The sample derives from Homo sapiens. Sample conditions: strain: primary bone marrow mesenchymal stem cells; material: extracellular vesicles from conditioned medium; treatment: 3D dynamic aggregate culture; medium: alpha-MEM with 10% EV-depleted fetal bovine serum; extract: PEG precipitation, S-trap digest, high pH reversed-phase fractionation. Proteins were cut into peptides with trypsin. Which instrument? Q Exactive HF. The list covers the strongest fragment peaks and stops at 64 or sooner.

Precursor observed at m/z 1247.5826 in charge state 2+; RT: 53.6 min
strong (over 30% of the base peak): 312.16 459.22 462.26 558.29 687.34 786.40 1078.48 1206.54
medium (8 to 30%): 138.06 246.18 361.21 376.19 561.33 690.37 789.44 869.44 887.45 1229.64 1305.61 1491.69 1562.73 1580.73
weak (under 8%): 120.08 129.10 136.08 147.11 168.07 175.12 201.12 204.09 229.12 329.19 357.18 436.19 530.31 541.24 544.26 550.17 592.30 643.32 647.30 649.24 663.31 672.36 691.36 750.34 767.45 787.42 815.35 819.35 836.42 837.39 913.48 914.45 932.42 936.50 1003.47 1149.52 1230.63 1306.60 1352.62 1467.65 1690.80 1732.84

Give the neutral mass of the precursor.
2493.151 Da, calculated as (m/z − 1.00728) × 2.

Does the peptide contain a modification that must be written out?
Yes. Modification entry: carbamidomethylation on C23.

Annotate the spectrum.
imm(F) = 120.08; y1-H2O = 129.10; y1 = 147.11; y3 = 436.19; b5 = 550.17; b6 = 649.24; y6 = 663.31; y7 = 750.34; b8 = 819.35; y8 = 837.39; y19-H2O²⁺ = 914.45; b9 = 932.42; b10 = 1003.47; y11 = 1078.48; y12 = 1149.52; y13 = 1206.54; y14 = 1305.61; y15 = 1491.69; y16 = 1562.73; y18 = 1732.84

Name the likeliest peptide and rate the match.
DFDDGVLGLAWVGAPSGSSGGIC[+57.0215]EK
Probability: 0.99
Another precursor seems to contribute: AEGSDVANAVLDGADC[+57.0215]IMLSGETAK/2 at m/z 1247.57, with y6 = 592.30; b9 = 815.35; y8 = 836.42; y13 = 1352.62; y14 = 1467.65; y15 = 1580.73